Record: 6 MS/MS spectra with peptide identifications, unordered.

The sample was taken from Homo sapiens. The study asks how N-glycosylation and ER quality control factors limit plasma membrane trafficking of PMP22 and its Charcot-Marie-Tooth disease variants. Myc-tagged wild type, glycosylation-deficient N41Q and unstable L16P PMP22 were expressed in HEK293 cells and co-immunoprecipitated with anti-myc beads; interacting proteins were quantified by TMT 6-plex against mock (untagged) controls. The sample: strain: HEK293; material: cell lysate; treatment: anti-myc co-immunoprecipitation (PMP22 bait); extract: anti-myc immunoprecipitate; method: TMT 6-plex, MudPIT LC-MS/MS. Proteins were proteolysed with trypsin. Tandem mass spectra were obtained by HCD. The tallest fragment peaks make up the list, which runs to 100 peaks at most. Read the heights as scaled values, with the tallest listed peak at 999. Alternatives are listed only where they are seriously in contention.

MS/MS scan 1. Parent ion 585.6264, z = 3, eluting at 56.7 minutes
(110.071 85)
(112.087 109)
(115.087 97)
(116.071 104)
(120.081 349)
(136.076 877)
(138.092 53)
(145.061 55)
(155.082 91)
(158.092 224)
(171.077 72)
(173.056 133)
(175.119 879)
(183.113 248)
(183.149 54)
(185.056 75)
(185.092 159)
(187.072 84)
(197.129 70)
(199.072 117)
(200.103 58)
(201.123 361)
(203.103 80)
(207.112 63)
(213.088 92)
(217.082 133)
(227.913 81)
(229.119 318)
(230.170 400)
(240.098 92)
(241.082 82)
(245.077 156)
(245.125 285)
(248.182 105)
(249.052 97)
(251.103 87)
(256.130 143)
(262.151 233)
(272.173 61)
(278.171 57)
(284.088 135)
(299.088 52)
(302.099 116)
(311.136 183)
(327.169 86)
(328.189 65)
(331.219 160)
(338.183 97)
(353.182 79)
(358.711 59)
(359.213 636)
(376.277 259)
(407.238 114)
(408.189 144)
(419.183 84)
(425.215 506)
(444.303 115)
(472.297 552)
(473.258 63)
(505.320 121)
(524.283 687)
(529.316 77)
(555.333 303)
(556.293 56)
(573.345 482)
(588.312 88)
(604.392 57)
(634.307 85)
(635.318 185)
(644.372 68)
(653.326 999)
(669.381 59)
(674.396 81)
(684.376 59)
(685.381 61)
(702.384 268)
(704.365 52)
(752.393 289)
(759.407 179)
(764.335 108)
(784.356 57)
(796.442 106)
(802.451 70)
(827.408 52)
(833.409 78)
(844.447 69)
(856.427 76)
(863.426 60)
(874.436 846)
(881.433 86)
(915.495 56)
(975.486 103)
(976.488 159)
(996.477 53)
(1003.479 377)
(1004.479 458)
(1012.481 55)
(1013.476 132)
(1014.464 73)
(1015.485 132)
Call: (+229.16)-EITEGDEVEVYSR 0.99
Calculated monoisotopic mass: 1753.8573 Da | Bonds covered: 12 of 12 | Protein match: RNA-binding protein FXR2 (FXR2, P51116) | Location: 68-80
What each peak is: 112.087 Imm-R-NH3; 136.076 Imm-Y; 145.061 internal-GD-CO; 158.092 y1-NH3; 173.056 internal-GD; 175.119 y1; 187.072 internal-EG; 201.123 internal-EV-CO; 217.082 internal-DE-CO; 229.119 internal-EV; 230.170 cleaved tag; 245.077 internal-DE; 245.125 y2-NH3; 251.103 internal-YS; 262.151 y2; 284.088 internal-EGD-H2O; 302.099 internal-EGD; 327.169 y5²⁺; 328.189 internal-VEV; 331.219 a1; 359.213 b1; 408.189 y3-NH3; 425.215 y3; 444.303 a2; 472.297 b2; 524.283 y4; 555.333 b3-H2O; 573.345 b3; 635.318 y5-H2O; 653.326 y5; 674.396 a4; 684.376 b4-H2O; 702.384 b4; 752.393 y6; 759.407 b5; 856.427 b6-H2O; 863.426 y7-H2O; 874.436 b6; 881.433 y7; 975.486 a7; 1003.479 b7; 1004.479 b7 M+1

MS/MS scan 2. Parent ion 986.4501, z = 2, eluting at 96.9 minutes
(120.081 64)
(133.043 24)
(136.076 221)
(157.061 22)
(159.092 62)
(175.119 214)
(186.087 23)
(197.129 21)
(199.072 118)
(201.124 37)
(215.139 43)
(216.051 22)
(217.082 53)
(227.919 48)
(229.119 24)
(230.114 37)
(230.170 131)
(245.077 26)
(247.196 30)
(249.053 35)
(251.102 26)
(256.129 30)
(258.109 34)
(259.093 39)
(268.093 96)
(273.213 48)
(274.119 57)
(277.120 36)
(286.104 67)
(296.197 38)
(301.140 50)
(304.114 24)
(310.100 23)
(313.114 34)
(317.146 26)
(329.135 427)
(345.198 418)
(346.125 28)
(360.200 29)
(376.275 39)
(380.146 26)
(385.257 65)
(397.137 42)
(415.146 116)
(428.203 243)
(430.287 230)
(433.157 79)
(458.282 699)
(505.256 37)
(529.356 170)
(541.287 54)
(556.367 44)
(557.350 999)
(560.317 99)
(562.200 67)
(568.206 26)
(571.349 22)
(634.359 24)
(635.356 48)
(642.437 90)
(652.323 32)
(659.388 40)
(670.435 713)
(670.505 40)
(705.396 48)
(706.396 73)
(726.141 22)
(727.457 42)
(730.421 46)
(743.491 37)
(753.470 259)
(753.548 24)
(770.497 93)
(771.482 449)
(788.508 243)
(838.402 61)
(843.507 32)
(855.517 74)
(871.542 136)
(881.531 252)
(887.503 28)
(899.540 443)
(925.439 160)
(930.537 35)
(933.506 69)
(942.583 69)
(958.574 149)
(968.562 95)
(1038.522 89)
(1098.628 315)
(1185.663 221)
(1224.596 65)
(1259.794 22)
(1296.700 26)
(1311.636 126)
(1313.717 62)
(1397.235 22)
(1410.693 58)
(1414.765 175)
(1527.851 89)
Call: (+42.01)-SSSEEVSWISWFC(+57.02)GLR 0.90
Calculated monoisotopic mass: 1970.8833 Da | Bonds covered: 12 of 15 | Protein match: Casein kinase II subunit beta (CSNK2B, P67870) | Location: 2-17
What each peak is: 120.081 Imm-F; 133.043 Imm-C(cam); 159.092 Imm-W; 175.119 y1; 199.072 b2-H2O; 217.082 b2; 286.104 b3-H2O; 304.114 b3; 415.146 b4-H2O; 433.157 b4; 505.256 y4; 562.200 b5; 652.323 y5; 838.402 y6; 925.439 y7; 1038.522 y8; 1224.596 y9; 1311.636 y10; 1410.693 y11

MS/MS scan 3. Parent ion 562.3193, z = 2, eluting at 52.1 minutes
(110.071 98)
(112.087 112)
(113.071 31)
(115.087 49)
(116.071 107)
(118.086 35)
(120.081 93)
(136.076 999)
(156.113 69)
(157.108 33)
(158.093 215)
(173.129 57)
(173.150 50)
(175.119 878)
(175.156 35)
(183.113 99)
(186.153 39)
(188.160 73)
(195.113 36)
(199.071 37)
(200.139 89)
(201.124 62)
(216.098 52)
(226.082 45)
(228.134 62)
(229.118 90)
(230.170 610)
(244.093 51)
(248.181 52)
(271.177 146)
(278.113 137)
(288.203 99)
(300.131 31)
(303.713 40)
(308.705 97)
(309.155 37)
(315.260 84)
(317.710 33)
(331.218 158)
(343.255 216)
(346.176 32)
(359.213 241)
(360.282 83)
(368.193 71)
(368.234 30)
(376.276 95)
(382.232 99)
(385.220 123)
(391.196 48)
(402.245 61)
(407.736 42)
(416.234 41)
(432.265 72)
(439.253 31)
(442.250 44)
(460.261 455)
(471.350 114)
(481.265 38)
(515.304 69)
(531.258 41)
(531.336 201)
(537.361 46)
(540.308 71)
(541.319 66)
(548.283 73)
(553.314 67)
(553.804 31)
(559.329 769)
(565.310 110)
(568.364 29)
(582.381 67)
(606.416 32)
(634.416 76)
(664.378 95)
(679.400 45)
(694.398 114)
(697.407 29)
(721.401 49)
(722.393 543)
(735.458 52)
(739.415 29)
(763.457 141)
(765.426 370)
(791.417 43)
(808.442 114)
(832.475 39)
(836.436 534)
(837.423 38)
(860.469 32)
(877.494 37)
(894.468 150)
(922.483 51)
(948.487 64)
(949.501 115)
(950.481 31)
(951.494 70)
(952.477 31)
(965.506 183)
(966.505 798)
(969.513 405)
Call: (+229.16)-ETVYNLR 0.99
Calculated monoisotopic mass: 1122.6236 Da | Bonds covered: 6 of 6 | Protein match: Golgi integral membrane protein 4 (GOLIM4, O00461) | Location: 173-179
What each peak is: 112.087 Imm-R-NH3; 136.076 Imm-Y; 157.108 y1-H2O; 158.093 y1-NH3; 173.129 internal-TV-CO; 175.119 y1; 183.113 internal-TV-H2O; 200.139 internal-NL-CO; 201.124 internal-TV; 228.134 internal-NL; 230.170 cleaved tag; 271.177 y2-NH3; 278.113 internal-YN; 288.203 y2; 331.218 a1; 359.213 b1; 385.220 y3-NH3; 391.196 internal-YNL; 402.245 y3; 432.265 a2; 442.250 b2-H2O; 460.261 b2; 531.336 a3; 541.319 b3-H2O; 548.283 y4-NH3; 553.314 precursor-H2O²⁺; 553.804 precursor-NH3²⁺; 559.329 b3; 565.310 y4; 664.378 y5; 694.398 a4; 722.393 b4; 765.426 y6; 808.442 a5; 836.436 b5

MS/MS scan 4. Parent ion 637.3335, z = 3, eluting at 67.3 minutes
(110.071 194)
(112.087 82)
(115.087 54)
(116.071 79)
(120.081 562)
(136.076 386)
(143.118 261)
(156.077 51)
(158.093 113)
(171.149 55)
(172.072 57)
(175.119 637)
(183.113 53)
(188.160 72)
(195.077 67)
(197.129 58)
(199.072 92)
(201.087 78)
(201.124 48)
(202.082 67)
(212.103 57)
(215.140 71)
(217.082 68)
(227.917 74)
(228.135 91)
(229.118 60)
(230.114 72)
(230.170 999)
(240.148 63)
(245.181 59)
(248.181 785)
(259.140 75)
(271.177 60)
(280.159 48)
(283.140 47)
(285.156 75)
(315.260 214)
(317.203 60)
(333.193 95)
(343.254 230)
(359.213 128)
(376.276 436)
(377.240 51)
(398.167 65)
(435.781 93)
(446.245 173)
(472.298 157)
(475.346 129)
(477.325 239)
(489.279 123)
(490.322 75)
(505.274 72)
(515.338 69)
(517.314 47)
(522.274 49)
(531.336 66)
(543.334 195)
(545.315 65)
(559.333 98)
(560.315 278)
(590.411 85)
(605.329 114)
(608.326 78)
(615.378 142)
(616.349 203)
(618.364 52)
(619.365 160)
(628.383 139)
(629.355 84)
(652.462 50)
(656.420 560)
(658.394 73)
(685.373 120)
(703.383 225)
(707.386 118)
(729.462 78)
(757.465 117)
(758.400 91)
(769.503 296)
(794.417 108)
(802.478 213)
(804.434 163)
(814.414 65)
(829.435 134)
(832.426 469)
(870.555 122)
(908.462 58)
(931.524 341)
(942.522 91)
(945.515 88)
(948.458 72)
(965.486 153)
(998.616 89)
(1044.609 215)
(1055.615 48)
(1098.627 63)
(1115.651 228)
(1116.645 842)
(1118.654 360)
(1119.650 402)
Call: (+229.16)-ESIGSELGNSFASNIR 0.99
Calculated monoisotopic mass: 1908.9744 Da | Bonds covered: 13 of 15 | Protein match: Zinc finger MYM-type protein 4 (ZMYM4, Q5VZL5) | Location: 233-248
What each peak is: 112.087 Imm-R-NH3; 120.081 Imm-F; 158.093 y1-NH3; 175.119 y1; 230.170 cleaved tag; 271.177 y2-NH3; 285.156 internal-LGN; 359.213 b1; 446.245 b2; 489.279 y4; 531.336 a3; 559.333 b3; 560.315 y5; 616.349 b4; 685.373 b5-H2O; 703.383 b5; 707.386 y6; 794.417 y7; 804.434 a6; 814.414 b6-H2O; 832.426 b6; 908.462 y8; 945.515 b7; 948.458 y9-NH3; 965.486 y9

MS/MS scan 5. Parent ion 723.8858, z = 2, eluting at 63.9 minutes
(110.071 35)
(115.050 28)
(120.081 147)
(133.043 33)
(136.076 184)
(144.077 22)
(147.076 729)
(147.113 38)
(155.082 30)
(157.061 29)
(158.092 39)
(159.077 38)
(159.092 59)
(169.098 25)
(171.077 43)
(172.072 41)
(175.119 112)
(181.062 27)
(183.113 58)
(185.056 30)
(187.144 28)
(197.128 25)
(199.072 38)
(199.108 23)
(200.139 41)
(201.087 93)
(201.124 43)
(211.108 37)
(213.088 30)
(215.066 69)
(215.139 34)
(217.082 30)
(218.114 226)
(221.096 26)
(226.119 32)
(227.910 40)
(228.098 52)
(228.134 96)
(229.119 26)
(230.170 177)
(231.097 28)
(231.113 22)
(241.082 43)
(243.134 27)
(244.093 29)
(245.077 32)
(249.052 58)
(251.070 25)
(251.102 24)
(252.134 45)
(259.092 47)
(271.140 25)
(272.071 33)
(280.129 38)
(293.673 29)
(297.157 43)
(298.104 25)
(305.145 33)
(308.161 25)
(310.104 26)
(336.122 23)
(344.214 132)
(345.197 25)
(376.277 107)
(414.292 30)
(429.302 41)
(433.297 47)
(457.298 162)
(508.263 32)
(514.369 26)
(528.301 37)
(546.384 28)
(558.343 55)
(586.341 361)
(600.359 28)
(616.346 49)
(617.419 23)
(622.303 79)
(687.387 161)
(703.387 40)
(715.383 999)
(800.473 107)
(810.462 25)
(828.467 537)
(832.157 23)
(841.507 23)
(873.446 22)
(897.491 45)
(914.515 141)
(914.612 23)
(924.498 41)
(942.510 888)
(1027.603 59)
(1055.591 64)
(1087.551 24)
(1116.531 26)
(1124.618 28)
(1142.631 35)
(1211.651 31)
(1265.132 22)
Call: (+229.16)-NLEELNISSAQ 0.99
Calculated monoisotopic mass: 1445.7565 Da | Bonds covered: 10 of 10 | Protein match: Small ribosomal subunit protein uS17m (MRPS17, Q9Y2R5) | Location: 120-130
What each peak is: 147.076 y1; 159.077 internal-SA; 183.113 internal-IS-H2O; 200.139 internal-LN-CO; 201.087 y2-NH3; 201.124 internal-IS; 215.139 internal-LE-CO; 218.114 y2; 228.134 internal-LN; 230.170 cleaved tag; 231.097 internal-EE-CO; 241.082 internal-EE-H2O; 243.134 internal-LE; 259.092 internal-EE; 305.145 y3; 344.214 b1; 429.302 a2; 457.298 b2; 558.343 a3; 586.341 b3; 687.387 a4; 715.383 b4; 800.473 a5; 810.462 b5-H2O; 828.467 b5; 914.515 a6; 924.498 b6-H2O; 942.510 b6; 1027.603 a7; 1055.591 b7; 1124.618 b8-H2O; 1142.631 b8; 1211.651 b9-H2O

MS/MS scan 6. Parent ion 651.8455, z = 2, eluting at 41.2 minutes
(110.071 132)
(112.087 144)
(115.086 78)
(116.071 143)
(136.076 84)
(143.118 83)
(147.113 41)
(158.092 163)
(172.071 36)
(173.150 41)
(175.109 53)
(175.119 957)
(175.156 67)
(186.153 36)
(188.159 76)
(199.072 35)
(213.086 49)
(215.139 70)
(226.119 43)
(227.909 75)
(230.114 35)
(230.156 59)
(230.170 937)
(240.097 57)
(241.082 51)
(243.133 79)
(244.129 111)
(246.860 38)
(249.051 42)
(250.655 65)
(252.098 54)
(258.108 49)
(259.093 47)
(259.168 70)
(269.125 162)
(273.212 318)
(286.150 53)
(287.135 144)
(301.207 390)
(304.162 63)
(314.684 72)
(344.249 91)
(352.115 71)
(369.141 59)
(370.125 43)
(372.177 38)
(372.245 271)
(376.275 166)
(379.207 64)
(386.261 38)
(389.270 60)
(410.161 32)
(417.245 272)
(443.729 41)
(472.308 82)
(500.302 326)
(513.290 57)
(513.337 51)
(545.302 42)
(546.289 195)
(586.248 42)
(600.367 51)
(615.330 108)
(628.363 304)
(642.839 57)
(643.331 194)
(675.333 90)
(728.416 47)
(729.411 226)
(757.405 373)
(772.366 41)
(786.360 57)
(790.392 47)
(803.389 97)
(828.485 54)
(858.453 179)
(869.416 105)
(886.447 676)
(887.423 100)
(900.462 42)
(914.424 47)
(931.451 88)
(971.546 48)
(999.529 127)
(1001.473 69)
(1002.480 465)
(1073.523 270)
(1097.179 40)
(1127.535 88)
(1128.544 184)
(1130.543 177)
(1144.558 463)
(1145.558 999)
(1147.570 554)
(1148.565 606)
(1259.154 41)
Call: (+229.16)-AAQQEELER 0.99
Calculated monoisotopic mass: 1301.6778 Da | Bonds covered: 8 of 8 | Protein match: Helicase ARIP4 (RAD54L2, Q9Y4B4) | Location: 128-136
What each peak is: 112.087 Imm-R-NH3; 158.092 y1-NH3; 175.119 y1; 215.139 internal-EL-CO; 230.114 internal-QE-CO; 230.170 cleaved tag; 240.097 internal-QE-H2O; 241.082 internal-EE-H2O; 243.133 internal-EL; 258.108 internal-QE; 259.093 internal-EE; 273.212 a1; 286.150 y2-H2O; 287.135 y2-NH3; 301.207 b1; 304.162 y2; 344.249 a2; 372.177 internal-EEL; 372.245 b2; 417.245 y3; 472.308 a3; 500.302 b3; 546.289 y4; 600.367 a4; 628.363 b4; 642.839 precursor-H2O²⁺; 643.331 precursor-NH3²⁺; 675.333 y5; 729.411 a5; 757.405 b5; 786.360 y6-NH3; 803.389 y6; 858.453 a6; 869.416 b6-NH3; 886.447 b6; 914.424 y7-NH3; 931.451 y7; 999.529 b7; 1002.480 y8